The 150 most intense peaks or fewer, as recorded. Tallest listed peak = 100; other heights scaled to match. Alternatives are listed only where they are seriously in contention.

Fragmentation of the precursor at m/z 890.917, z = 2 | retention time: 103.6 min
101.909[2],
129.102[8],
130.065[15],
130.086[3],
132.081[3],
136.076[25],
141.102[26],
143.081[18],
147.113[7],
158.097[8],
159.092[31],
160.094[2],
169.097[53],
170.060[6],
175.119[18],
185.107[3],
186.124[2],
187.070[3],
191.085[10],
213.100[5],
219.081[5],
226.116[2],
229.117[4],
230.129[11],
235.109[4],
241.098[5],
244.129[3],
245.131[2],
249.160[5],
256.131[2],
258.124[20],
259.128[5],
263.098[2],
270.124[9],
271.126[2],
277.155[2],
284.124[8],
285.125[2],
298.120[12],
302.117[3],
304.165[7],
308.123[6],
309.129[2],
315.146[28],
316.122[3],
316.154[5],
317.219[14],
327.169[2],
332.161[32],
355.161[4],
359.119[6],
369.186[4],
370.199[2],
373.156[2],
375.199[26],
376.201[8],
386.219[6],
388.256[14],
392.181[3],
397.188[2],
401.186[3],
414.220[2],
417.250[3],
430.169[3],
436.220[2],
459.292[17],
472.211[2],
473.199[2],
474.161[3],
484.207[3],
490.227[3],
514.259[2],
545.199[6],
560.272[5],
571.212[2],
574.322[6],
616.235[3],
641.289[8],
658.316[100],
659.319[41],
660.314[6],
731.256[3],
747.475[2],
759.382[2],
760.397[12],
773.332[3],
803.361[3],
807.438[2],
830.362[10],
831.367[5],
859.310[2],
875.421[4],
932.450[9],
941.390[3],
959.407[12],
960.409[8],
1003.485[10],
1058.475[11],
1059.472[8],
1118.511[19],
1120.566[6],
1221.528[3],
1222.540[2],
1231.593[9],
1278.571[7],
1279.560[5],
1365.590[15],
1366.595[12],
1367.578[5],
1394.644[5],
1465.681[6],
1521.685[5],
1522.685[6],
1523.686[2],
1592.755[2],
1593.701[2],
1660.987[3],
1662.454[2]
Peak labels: 147.11 = y1, 317.22 = y3, 388.26 = y4, 459.29 = y5, 574.32 = y6, 760.40 = y7, 875.42 = y8, 932.45 = y9, 1003.49 = y10, 1118.51 = y11, 1231.59 = y12, 1394.64 = y13, 1465.68 = y14, 219.08 = b2, 129.10 = y1-18, 130.09 = y1-17, 298.12 = b3-18, 191.09 = a2, 332.16 = PAY internal, 359.12 = DAGD internal, 392.18 = YLD internal, 430.17 = AGDW internal, 474.16 = GDWD internal, 560.27 = PAYLD internal, 136.08 = Y immonium, 159.09 = W immonium, 160.09 = W immonium iso1
Ranking:
* SMPAYLDAGDWDAAGIK	99%
Modified residues: none | Calculated mass: 1779.8138 Da | Matched intensity: 29% | Cleavages seen: 14 of 16 | Protein match: Alanine dehydrogenase (ala, A0A6C0UNH3) | Species: Haloferax volcanii | Observed mass: 1779.819 Da | Stretches of unproven order: S1-M2, G15-I16
Likely interfering peptide: WAGVSGYVEGDPADAER [z=2] - 175.12 = y1, 258.12 = b2, 315.15 = b3, 375.20 = y3, 490.23 = y4, 658.32 = y6, 830.36 = y8, 959.41 = y9, 1058.48 = y10, 1365.59 = y13, 1521.69 = y15

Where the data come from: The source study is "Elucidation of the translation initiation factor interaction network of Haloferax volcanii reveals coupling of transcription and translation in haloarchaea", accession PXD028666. organism=Haloferax volcanii. Conditions of this sample: material: cytoplasmic extract, nickel affinity eluate; extract: His6-tag co-affinity isolation, tryptic digest. The digest was prepared with trypsin. How were the spectra acquired? On LTQ Orbitrap Velos, using HCD.